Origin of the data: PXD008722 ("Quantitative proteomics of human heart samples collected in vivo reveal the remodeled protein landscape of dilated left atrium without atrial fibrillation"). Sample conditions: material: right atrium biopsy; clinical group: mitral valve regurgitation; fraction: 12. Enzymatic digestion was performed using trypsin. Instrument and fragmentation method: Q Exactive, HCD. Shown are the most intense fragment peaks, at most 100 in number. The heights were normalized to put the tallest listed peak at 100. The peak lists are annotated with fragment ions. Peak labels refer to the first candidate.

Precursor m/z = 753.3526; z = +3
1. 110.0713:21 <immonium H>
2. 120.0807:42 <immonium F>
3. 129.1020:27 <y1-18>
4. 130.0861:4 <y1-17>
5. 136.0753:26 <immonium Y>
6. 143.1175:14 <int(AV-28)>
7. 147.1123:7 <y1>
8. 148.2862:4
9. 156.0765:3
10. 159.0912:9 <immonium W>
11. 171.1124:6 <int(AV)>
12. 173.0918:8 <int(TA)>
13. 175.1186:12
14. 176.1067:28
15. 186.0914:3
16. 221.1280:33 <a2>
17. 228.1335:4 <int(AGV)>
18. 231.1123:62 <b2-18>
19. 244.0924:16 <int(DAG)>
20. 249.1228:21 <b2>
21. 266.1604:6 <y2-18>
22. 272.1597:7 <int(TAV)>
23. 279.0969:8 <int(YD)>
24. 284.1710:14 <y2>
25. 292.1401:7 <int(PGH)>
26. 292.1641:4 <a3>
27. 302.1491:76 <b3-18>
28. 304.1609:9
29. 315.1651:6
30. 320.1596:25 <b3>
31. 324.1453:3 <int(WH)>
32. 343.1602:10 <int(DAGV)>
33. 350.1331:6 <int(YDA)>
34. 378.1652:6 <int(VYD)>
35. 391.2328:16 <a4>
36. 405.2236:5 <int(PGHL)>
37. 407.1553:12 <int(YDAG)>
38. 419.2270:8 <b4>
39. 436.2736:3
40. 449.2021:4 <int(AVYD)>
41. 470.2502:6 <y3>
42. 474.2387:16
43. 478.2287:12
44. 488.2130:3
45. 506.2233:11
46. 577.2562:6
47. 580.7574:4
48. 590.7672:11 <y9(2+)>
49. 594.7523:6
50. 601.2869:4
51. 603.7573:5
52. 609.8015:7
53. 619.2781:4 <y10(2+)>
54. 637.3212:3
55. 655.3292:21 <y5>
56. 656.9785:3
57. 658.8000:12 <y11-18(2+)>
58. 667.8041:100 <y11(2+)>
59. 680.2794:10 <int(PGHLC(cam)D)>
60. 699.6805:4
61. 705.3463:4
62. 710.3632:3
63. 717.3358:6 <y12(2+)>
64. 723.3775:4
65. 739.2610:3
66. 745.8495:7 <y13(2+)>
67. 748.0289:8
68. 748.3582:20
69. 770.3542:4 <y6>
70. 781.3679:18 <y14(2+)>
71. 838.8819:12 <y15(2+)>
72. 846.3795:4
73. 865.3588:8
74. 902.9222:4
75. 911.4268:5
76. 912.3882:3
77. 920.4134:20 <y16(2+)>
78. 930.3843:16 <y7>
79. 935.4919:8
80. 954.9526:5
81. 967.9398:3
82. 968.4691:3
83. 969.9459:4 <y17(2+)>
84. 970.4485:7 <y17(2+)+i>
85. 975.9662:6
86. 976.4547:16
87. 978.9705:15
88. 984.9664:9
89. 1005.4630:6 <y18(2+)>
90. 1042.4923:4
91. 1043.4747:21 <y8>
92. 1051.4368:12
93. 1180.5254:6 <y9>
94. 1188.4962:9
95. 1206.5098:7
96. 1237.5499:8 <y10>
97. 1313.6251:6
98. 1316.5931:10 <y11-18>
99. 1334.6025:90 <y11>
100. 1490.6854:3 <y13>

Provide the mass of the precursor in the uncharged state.
Take the m/z, subtract 1.00728, multiply what remains by 3, and you get 2257.036 Da.

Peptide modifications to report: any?
Yes, the following: carbamidomethylation on C14.

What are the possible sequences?
1. FTAVYDAGVPGHLC(cam)DGQWHK	0.99

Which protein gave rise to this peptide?
Laminin subunit alpha-2 (LAMA2, P24043), residues 3008 to 3027.